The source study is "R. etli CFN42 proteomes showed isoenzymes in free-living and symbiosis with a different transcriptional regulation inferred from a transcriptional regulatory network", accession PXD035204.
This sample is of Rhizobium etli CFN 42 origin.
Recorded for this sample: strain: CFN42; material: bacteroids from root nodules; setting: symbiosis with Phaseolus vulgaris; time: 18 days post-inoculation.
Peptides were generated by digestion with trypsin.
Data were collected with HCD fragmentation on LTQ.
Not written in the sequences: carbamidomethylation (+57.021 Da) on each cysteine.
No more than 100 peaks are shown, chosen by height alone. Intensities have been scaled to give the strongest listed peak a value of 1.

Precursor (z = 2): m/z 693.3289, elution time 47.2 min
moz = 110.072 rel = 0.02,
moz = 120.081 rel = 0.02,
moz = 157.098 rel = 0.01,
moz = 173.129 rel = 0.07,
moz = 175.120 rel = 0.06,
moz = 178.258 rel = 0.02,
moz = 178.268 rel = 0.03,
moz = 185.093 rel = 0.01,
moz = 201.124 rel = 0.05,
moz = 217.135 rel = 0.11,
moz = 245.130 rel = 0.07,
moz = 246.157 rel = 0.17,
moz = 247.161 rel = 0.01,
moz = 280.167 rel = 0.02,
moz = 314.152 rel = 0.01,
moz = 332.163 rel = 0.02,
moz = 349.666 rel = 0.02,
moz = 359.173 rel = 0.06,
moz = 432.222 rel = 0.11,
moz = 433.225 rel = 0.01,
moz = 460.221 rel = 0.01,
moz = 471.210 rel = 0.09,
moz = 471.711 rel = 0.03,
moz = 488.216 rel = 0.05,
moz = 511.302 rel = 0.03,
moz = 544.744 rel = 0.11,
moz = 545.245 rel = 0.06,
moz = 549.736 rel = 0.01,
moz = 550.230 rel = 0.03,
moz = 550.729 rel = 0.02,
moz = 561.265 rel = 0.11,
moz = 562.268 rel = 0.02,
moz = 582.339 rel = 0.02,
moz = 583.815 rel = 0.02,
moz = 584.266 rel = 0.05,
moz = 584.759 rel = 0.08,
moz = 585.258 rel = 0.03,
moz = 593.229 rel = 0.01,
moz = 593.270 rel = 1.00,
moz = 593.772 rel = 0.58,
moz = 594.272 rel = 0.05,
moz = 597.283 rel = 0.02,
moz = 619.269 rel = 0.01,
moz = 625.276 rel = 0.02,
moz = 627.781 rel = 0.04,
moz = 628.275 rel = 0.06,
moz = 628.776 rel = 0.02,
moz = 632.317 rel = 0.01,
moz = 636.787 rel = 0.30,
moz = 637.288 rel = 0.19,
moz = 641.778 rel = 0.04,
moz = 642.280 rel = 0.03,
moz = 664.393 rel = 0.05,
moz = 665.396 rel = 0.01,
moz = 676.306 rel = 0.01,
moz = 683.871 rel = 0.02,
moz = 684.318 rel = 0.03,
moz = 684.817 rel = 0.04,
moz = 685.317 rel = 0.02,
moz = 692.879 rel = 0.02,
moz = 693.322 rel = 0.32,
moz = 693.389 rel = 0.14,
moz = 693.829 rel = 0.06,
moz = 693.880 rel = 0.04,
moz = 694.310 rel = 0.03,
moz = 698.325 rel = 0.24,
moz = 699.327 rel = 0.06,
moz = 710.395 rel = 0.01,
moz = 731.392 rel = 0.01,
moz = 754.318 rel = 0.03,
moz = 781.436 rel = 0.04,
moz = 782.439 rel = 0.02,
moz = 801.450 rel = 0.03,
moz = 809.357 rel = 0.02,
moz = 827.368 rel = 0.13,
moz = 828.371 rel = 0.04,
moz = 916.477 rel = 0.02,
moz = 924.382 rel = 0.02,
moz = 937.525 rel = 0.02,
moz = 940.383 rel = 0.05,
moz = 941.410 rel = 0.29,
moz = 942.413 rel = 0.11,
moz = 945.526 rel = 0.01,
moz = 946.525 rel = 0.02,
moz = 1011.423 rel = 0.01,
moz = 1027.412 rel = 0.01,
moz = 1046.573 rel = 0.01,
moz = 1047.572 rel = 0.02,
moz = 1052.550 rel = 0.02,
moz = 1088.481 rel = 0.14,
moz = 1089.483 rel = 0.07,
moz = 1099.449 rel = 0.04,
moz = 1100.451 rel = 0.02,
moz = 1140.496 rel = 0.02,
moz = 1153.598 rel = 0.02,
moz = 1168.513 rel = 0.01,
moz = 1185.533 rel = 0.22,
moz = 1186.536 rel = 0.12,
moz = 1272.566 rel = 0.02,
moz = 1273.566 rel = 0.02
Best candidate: ISPFNEHEGEAR
Probability correct: 99%
Intensity explained: 79%; Bond coverage: 10 of 11; From protein: Transcription-repair-coupling factor (mfd, Q2K8F7); Organism: Rhizobium etli; Precursor neutral mass: 1384.643 Da
Marked peaks: y10(2+) = 593.270; y10(2+) M+1 = 593.772; y11(2+) = 636.787; y8 = 941.410; y6 = 698.325; y10 = 1185.533; y11(2+) M+1 = 637.288; y2 = 246.157; y9 = 1088.481; y7 = 827.368; y10 M+1 = 1186.536; y9(2+) = 544.744; y4 = 432.222; y5 = 561.265; y8 M+1 = 942.413; int(PF-CO) = 217.135; y8(2+) = 471.210; y10-NH3(2+) = 584.759; y9 M+1 = 1089.483; int(PF) = 245.130; a2 = 173.129; int(PFN) = 359.173; y9(2+) M+1 = 545.245; y6 M+1 = 699.327; y11-NH3(2+) = 628.275; y1 = 175.120; b2 = 201.124; int(PFNE) = 488.216; y10(2+) M+2 = 594.272; y10-H2O(2+) = 584.266; precursor-NH3(2+) = 684.817; y11-H2O(2+) = 627.781; y7 M+1 = 828.371; y10-NH3(2+) M+1 = 585.258; y8(2+) M+1 = 471.711; precursor-H2O(2+) = 684.318; int(PFNEHE) = 754.318; int(PFNEH) = 625.276; y11 = 1272.566; y11-NH3(2+) M+1 = 628.776; immonium H = 110.072; y5 M+1 = 562.268; y7-H2O = 809.357; y8-NH3 = 924.382; immonium F = 120.081; precursor-NH3(2+) M+1 = 685.317; int(SPF) = 332.163; b10 = 1140.496; b3-H2O = 280.167; y11 M+1 = 1273.566; y6(2+) = 349.666; int(SP-CO) = 157.098; y4 M+1 = 433.225; y10-NH3 = 1168.513; int(SP) = 185.093; y2 M+1 = 247.161; int(SPF-H2O) = 314.152